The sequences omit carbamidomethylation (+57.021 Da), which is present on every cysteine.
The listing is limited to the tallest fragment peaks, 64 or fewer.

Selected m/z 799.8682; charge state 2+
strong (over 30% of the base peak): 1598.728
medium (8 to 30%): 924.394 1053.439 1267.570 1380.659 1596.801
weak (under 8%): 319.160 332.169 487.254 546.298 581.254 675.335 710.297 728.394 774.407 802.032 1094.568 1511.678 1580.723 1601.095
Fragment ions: 319.160 = y(3), 332.169 = b(3), 546.298 = b(4), 581.254 = y(5), 675.335 = b(5), 710.297 = y(6), 774.407 = b(6), 924.394 = y(8), 1053.439 = y(9), 1267.570 = y(10), 1380.659 = y(11), 1511.678 = y(12), 1598.728 = precursor
Proposed sequence: SMIK[+86.0368]EVDEDFDGK (probable)
Mods: hydroxyisobutyrylation on K4; Calculated mass: 1597.7182 Da; Intensity explained: 88%; Protein: EF-hand domain-containing protein D1 (Efhd1, Q9D4J1); Location: 134-146; Species: Mus musculus

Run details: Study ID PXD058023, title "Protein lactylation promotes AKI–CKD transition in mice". Biological source: Mus musculus. The sample: material: kidney. The digesting enzyme was trypsin. MS/MS acquired on timsTOF Pro. The software merged each recognised isotope cluster into one peak at charge 1.